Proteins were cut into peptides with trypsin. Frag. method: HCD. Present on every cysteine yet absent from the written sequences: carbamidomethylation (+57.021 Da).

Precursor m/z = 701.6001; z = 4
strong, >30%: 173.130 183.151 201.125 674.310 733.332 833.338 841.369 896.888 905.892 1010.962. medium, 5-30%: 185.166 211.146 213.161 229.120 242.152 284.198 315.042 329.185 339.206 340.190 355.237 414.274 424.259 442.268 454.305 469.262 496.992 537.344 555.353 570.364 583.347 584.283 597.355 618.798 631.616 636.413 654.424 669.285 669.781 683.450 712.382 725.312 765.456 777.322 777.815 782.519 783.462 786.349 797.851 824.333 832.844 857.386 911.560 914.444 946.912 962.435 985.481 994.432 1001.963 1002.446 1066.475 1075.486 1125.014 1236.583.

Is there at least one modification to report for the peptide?
Yes, the peptide has deamidation on Q11.

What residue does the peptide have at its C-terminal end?
K, that is, lysine.

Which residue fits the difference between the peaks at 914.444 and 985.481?
The step is 71.037; alanine (A) has residue mass 71.037 and matches it.

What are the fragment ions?
a2+ = 173.130 | int(PI-CO) = 183.151 | int(IV-CO) = 185.166 | b2+ = 201.125 | int(PI) = 211.146 | int(IV) = 213.161 | int(VE) = 229.120 | int(AGI) = 242.152 | int(GII) = 284.198 | b4+ = 329.185 | int(EPI) = 340.190 | int(AGII) = 355.237 | a5+ = 414.274 | b5-H2O+ = 424.259 | b5+ = 442.268 | b6-H2O+ = 537.344 | b6+ = 555.353 | y4+ = 597.355 | y10++ = 618.798 | b7-H2O+ = 636.413 | b7+ = 654.424 | y18+++ = 674.310 | y5+ = 712.382 | y13++ = 733.332 | b8-H2O+ = 765.456 | b8+ = 783.462 | y14++ = 797.851 | y15++ = 841.369 | y16-H2O++ = 896.888 | y16++ = 905.892 | y7+ = 914.444 | y17++ = 962.435 | y8+ = 985.481 | y18-H2O++ = 1001.963 | y18-NH3++ = 1002.446 | y18++ = 1010.962 | y19-H2O++ = 1066.475 | y19++ = 1075.486 | y20++ = 1125.014 | y10+ = 1236.583

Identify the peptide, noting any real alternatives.
TVAGIIVEPIQ(deam)SEGGDNHASDDFFRK
Conf.: firm, 99%
Also possible: none in contention